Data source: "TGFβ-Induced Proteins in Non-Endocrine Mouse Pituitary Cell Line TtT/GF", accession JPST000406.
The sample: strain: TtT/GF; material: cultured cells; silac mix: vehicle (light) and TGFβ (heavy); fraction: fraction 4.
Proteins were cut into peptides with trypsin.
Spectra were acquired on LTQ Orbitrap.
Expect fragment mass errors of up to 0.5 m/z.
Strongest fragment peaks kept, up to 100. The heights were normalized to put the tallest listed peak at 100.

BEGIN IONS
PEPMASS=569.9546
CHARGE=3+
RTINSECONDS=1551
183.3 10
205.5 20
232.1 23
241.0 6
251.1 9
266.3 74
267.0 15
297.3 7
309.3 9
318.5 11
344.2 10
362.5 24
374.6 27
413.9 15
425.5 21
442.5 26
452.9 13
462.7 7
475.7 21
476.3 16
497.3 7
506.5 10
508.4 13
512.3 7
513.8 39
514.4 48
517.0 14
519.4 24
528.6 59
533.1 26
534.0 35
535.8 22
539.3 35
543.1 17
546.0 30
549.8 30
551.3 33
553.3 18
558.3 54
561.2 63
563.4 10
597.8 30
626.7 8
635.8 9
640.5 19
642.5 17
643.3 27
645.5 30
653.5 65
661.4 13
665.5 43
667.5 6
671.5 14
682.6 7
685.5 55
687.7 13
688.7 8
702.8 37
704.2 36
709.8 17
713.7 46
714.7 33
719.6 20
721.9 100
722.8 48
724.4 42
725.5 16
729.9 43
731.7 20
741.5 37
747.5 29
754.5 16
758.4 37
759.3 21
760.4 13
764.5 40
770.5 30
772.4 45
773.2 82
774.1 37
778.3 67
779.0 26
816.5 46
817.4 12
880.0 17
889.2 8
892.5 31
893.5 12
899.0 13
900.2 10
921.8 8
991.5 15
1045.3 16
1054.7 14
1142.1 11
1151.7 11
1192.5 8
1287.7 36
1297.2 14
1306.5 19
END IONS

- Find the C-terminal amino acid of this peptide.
  That is lysine (K).

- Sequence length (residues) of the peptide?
  A total of 13 residues.

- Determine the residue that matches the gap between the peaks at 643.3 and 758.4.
  The separation is 115.1, consistent with aspartate (D) at residue mass 115.0.

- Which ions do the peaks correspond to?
  266.3  y2
653.5  y5
816.5  y6
597.8  y9^2
729.9  y11^2
773.2  y12^2
251.1  b2
514.4  b4
643.3  b5
758.4  b6
892.5  b7
528.6  b8^2
721.9  b11^2
778.3  b12^2
506.5  y4-H2O
497.3  b4-NH3
519.4  b8-H2O^2 or b12^3
759.3  b6+i
817.4  y6+i
893.5  b7+i

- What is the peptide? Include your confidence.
  YSEK[Label:13C(6)]EDK[Label:13C(6)]YEEEIK[Label:13C(6)] (prob. 99%)